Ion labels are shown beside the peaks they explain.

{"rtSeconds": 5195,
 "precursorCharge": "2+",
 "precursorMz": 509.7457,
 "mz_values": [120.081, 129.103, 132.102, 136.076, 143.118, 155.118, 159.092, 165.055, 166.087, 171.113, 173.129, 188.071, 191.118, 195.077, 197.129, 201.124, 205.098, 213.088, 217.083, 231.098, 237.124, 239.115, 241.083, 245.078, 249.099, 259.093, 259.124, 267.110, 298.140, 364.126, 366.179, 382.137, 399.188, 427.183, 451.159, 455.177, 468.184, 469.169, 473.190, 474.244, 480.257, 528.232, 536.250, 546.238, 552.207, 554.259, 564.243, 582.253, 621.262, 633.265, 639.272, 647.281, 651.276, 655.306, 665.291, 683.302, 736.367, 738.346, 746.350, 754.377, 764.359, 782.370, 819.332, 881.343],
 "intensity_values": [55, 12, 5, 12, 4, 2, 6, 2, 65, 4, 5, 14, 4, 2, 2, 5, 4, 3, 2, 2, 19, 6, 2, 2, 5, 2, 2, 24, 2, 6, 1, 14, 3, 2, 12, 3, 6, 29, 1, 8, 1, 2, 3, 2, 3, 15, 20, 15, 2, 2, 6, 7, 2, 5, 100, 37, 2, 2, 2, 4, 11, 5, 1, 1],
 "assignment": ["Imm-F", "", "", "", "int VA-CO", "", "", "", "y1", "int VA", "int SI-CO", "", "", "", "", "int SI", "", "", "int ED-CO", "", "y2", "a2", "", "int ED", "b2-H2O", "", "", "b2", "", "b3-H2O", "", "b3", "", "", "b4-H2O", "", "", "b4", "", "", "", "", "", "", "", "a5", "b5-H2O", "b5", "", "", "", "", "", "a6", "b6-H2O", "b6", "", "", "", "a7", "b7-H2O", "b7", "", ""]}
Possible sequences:
  HEDSITVAF | 99%
Precursor mass error: +0.1 ppm; Share of listed intensity explained: 77%; Bond coverage: 7 of 8; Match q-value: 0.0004; Organism: Homo sapiens

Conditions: The sample was obtained from Homo sapiens. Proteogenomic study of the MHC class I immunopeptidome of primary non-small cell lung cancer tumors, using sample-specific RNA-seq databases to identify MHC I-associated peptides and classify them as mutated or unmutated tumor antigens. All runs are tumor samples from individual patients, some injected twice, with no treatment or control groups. No protease digestion was performed before the peptides were measured. MS/MS acquired on orbitrap.